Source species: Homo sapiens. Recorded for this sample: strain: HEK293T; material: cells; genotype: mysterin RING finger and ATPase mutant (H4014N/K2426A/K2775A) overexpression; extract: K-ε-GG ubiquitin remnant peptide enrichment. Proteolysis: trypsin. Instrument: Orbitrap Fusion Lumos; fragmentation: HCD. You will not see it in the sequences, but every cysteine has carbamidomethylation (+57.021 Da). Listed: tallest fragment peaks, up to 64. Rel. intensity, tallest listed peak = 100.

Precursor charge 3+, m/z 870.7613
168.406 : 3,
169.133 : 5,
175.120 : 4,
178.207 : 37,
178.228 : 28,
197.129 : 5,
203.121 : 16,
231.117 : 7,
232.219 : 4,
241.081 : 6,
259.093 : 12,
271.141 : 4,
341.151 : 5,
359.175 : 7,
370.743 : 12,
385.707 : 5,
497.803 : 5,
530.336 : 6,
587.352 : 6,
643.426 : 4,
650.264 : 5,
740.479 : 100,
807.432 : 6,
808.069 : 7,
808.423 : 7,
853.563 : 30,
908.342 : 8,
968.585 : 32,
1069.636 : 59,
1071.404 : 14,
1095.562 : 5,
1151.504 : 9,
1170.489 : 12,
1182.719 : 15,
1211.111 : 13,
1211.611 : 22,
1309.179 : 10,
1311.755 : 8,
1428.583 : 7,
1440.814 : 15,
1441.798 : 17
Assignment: MVQQCCTYVEEITDLPIK(+114.04)LR (prob. 0.99)
Calculated mass: 2609.2652 Da | Matched intensity: 63% | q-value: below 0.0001 | From protein: 26S proteasome non-ATPase regulatory subunit 12 (PSMD12, O00232) | Position in protein: 104-123 | Observed mass: 2609.262 Da
What each peak is:
y1	175.120
a2	203.121
b2	231.117
internal EE-H2O	241.081
internal EE	259.093
b3	359.175
y5++	370.743
y3	530.336
y4	643.426
y5	740.479
y6	853.563
b7	908.342
y7	968.585
y8	1069.636
b8	1071.404
b9	1170.489
y9	1182.719
y10	1311.755
y11	1440.814